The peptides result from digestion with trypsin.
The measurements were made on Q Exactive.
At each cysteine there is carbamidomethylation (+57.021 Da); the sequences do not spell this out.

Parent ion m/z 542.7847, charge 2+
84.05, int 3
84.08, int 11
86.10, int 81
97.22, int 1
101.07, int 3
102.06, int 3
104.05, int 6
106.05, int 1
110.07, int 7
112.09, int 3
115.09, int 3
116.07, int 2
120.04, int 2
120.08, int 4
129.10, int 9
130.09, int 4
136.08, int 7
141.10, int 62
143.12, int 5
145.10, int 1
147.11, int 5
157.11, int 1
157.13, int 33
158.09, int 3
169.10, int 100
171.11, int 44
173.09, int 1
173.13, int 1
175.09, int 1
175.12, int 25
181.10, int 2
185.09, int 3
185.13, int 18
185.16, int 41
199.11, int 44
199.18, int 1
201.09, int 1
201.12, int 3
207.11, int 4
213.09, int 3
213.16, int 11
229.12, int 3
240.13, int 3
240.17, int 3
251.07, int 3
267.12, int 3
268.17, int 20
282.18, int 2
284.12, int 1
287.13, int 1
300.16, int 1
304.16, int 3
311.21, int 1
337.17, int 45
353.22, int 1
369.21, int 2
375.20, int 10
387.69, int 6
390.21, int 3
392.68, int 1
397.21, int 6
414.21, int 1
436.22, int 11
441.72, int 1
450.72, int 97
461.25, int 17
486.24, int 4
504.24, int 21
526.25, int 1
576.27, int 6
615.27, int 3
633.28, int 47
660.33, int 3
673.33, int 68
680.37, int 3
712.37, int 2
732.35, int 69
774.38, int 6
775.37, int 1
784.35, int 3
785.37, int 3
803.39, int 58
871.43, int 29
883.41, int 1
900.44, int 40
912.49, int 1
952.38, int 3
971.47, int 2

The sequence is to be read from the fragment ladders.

The neutral mass calculated from the precursor m/z 542.7847 and charge 2+ is 1083.555 Da.

y series, read from the C-terminus, starting from water plus a proton (19.018):
y1 175.12: +156.10 = R
y2 304.16: +129.04 = E
y3 375.20: +71.04 = A
y4 504.24: +129.04 = E
y5 633.28: +129.04 = E
y6 732.35: +99.07 = V
y7 803.39: +71.04 = A
y8 900.44: +97.05 = P
y9 971.47: +71.03 = A
From the final y ion to the whole peptide (MH+): 113.09 = L/I

b series | from N-terminus | start H+ (1.007):
b2 185.13: +184.12 = a gap consistent with A + L/I
b3 282.18: +97.05 = P
b4 353.22: +71.04 = A

We match the spectrum to LAPAVEEAER, calculated mass 1083.556 Da. Caveat: nothing in these steps tells L from I.

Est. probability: 0.99
Matched peaks: 84.05 immonium E-H2O | 86.10 immonium L/I | 102.06 immonium E | 112.09 immonium R-NH3 | 141.10 internal-AP-CO | 143.12 internal-AV-CO | 157.11 y1-H2O+ | 157.13 a2+ | 158.09 y1-NH3+ | 169.10 internal-AP | 171.11 internal-AV | 173.09 internal-EA-CO | 175.12 y1+ | 185.13 b2+ | 201.09 internal-EA | 201.12 internal-VE-CO | 229.12 internal-VE | 240.13 internal-APA | 268.17 internal-PAV | 282.18 b3+ | 287.13 y2-NH3+ | 300.16 internal-AVE | 304.16 y2+ | 353.22 b4+ | 375.20 y3+ | 397.21 internal-PAVE | 441.72 y8-H2O++ | 450.72 y8++ | 486.24 y9++ | 504.24 y4+ | 615.27 y5-H2O+ | 633.28 y5+ | 732.35 y6+ | 803.39 y7+ | 900.44 y8+ | 971.47 y9+